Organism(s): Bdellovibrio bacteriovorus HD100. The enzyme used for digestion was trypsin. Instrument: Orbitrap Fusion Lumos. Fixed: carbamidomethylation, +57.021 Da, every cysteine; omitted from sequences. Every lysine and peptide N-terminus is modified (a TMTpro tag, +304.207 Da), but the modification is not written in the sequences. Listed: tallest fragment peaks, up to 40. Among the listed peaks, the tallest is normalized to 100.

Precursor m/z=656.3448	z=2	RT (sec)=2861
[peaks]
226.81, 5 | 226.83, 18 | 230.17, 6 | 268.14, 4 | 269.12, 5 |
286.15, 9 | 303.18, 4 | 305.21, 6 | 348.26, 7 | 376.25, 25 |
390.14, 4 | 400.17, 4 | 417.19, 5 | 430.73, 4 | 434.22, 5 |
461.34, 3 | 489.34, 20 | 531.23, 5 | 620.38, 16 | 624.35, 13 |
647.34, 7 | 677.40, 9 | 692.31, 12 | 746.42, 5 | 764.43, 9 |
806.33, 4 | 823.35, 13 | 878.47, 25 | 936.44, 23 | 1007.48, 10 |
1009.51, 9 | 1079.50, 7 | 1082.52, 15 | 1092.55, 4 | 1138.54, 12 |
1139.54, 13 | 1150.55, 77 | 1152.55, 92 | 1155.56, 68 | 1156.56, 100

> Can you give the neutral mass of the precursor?
Mass (neutral) 1310.675 Da, computed as (m/z − 1.00728) × 2.

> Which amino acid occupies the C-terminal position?
It is arginine (R).

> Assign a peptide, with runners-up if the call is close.
ALMGSNMQR [99%]

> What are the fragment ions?
b1 376.25, b6 878.47, y8 936.44, b2 489.34, b3 620.38, y7 823.35, y6 692.31, b5 764.43, b4 677.40, y2-NH3 286.15, b7 1009.51, a1 348.26, p-H2O^2 647.34, whole tag 305.21, b5-H2O 746.42, y4-NH3 531.23, y3 434.22, y3-NH3 417.19, y2 303.18, internal MGSN 390.14, y7-NH3 806.33, a2 461.34

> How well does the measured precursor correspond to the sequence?
Calculated m/z 656.3453 implies an error of -0.7 ppm.

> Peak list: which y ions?
y2, y3, y6, y7 and y8.